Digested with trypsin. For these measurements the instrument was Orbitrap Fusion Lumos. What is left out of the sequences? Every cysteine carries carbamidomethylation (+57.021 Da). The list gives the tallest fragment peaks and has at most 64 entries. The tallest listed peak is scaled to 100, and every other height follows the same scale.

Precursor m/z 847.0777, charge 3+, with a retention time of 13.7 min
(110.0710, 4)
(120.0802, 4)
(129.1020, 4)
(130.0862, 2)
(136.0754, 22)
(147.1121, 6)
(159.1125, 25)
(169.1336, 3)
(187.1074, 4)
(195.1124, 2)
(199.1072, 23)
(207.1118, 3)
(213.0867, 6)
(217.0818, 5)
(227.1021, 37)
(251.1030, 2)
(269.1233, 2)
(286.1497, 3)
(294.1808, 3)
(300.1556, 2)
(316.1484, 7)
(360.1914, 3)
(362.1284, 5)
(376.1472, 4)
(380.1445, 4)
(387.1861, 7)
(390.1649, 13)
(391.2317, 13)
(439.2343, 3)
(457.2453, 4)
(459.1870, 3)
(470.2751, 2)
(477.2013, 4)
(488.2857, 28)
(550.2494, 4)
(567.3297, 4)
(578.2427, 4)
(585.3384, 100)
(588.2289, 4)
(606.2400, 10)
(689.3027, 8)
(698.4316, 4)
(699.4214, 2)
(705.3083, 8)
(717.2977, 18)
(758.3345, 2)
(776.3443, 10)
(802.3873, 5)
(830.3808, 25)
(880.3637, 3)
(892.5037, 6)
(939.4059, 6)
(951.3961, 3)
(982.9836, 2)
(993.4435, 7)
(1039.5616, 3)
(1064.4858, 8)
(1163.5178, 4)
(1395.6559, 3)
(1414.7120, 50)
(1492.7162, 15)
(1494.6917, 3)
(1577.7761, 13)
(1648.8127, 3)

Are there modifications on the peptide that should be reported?
No, nothing to report.

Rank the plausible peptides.
SVPEYSEVAYPDYFGHIPPPFK 98%

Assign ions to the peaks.
110.07 imm. H, 120.08 imm. F, 129.10 y1-H2O, 130.09 y1-NH3, 136.08 imm. Y, 147.11 y1, 159.11 a2, 187.11 b2, 195.11 PP internal, 199.11 PE-CO internal, 213.09 PD internal, 217.08 SE internal, 227.10 PE internal, 251.10 YS internal, 294.18 y2, 300.16 EVA internal, 316.15 SEV internal, 376.15 YPD internal, 380.14 EYS internal, 387.19 SEVA internal, 390.16 PEY internal, 391.23 y3, 439.23 PPPF internal, 470.28 y4-H2O, 488.29 y4, 585.34 y5, 606.24 PEYSE internal, 705.31 PEYSEV internal, 717.30 PDYFGH internal, 892.50 y8, 1039.56 y9, 1414.71 y12, 1577.78 y13, 1648.81 y14

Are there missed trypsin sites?
Zero.

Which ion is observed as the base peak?
m/z 585.3384 = y5; the last 5 residues (PPPFK), charge 1+.